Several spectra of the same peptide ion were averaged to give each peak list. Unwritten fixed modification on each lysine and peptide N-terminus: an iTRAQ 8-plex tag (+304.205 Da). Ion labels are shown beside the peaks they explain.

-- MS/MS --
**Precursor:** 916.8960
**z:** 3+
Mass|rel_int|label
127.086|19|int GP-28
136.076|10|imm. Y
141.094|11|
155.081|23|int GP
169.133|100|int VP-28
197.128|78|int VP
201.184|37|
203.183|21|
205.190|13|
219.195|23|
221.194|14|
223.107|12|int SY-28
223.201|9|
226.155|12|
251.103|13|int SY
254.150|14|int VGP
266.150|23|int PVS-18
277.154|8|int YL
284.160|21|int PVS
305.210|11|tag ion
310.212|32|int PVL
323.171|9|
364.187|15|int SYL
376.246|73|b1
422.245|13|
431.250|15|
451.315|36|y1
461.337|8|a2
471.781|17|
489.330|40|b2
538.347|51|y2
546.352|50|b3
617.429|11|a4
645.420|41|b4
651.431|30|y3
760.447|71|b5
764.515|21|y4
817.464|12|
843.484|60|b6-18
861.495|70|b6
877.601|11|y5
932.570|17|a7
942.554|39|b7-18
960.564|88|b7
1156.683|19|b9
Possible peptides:
1) ALGVDTVPVLVGPVSYLLLSK (99%)
Modifications: only the fixed ones
Monoisotopic mass: 2747.6662 Da
Bond coverage: 13 of 20
Residues the ladder does not order: P8-V9, L10-Y16

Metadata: Organism(s): Arabidopsis thaliana. Fragmentation was done with HCD.